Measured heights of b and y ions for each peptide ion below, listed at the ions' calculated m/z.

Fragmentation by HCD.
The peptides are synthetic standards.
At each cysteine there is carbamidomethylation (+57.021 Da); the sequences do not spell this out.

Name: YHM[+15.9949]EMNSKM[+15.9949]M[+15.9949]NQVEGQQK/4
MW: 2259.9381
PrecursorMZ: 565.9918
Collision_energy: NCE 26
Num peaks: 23
147.113 3 y1
275.171 2 y2
301.130 7 b2
344.685 2 y6^2
354.628 2 b5^2
411.649 7 b6^2
455.165 2 b7^2
460.251 30 y4
482.515 22 b11^3
525.202 37 b12^3
558.224 5 b13^3
577.208 8 b4
589.294 100 y5
666.248 8 b10^2
688.362 43 y6
708.248 4 b5
720.334 2 y12^2
723.269 19 b11^2
777.356 6 y13^2
787.299 25 b12^2
822.291 3 b6
836.833 3 b13^2
909.323 2 b7

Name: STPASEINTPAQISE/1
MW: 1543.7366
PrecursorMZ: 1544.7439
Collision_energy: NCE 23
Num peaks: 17
476.235 2 y4
573.251 2 b6
644.325 100 y6
686.336 5 b7
745.373 26 y7
800.378 6 b8
859.416 25 y8
901.426 62 b9
972.500 12 y9
998.479 2 b10
1069.516 9 b11
1101.542 3 y10
1188.574 5 y11
1197.575 20 b12
1310.659 51 b13
1356.664 32 y13
1397.691 10 b14

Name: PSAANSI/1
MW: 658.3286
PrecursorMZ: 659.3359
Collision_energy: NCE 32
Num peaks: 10
185.092 27 b2
219.134 12 y2
256.129 100 b3
327.166 90 b4
333.177 12 y3
404.214 5 y4
441.209 42 b5
475.251 6 y5
528.241 28 b6
562.283 5 y6

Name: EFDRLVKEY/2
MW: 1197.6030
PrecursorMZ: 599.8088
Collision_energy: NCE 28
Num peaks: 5
182.081 43 y1
439.219 29 y3
509.272 100 b8^2
760.399 57 b6
888.494 57 b7

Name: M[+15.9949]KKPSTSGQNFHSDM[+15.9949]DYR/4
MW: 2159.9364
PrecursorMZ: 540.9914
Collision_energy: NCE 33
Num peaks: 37
175.119 10 y1
276.138 6 b2
294.662 2 b5^2
338.182 100 y2
345.186 3 b6^2
388.702 2 b7^2
404.233 3 b3
408.201 1 b11^3
417.213 2 b8^2
453.209 3 y3
453.887 3 b12^3
470.185 10 y7^2
481.242 4 b9^2
521.240 7 b14^3
538.264 13 b10^2
543.719 6 y8^2
586.578 3 y15^3
588.317 4 b5
600.245 8 y4
600.741 13 y9^2
608.594 4 b16^3
611.798 5 b11^2
629.276 3 y16^3
664.770 2 y10^2
671.974 2 y17^3
689.365 2 b6
693.281 21 y11^2
715.272 8 y5
736.797 23 y12^2
787.320 6 y13^2
802.304 23 y6
830.836 2 y14^2
833.419 2 b8
879.363 5 y15^2
939.362 11 y7
1086.431 2 y8
1200.474 3 y9

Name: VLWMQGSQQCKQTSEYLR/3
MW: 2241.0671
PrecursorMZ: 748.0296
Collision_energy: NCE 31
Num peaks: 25
175.119 15 y1
213.160 34 b2
288.203 6 y2
399.239 29 b3
451.266 15 y3
512.775 3 y8^2
530.280 5 b4
580.309 5 y4
592.790 6 y9^2
656.819 4 y10^2
658.338 1 b5
667.341 20 y5
720.849 5 y11^2
764.365 15 y12^2
768.389 27 y6
792.875 72 y13^2
856.905 53 y14^2
896.447 35 y7
922.425 100 y15^2
1015.465 68 y16^2
1024.542 15 y8
1072.007 5 y17^2
1184.573 16 y9
1312.631 6 y10
1584.744 3 y13

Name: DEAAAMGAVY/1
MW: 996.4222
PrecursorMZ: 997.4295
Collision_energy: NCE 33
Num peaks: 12
182.081 3 y1
245.077 32 b2
281.150 14 y2
316.114 99 b3
387.151 100 b4
409.208 1 y4
458.188 84 b5
540.249 4 y5
589.229 14 b6
646.250 52 b7
717.287 36 b8
816.356 3 b9

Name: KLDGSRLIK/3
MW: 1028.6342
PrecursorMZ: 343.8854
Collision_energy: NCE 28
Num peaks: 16
147.113 56 y1
242.186 4 b2
260.197 11 y2
329.188 21 b6^2
337.221 69 y6^2
357.213 4 b3
373.281 4 y3
385.730 19 b7^2
394.735 74 y7^2
442.272 16 b8^2
451.277 100 y8^2
529.382 2 y4
616.414 5 y5
673.436 48 y6
770.452 7 b7
788.462 55 y7

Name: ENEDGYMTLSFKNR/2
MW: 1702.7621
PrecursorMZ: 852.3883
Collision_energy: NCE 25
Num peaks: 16
244.093 29 b2
289.162 29 y2
417.257 29 y3
564.325 29 y4
608.811 71 y10^2
651.357 86 y5
666.324 29 y11^2
708.247 14 b6
730.846 29 y12^2
764.441 43 y6
787.867 29 y13^2
865.489 100 y7
996.530 100 y8
1159.593 29 y9
1216.614 57 y10
1331.641 29 y11

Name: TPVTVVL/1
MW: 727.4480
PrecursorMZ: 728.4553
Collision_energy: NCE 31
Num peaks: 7
199.108 32 b2
231.170 26 y2
298.176 91 b3
399.224 100 b4
498.292 75 b5
597.361 32 b6
627.408 4 y6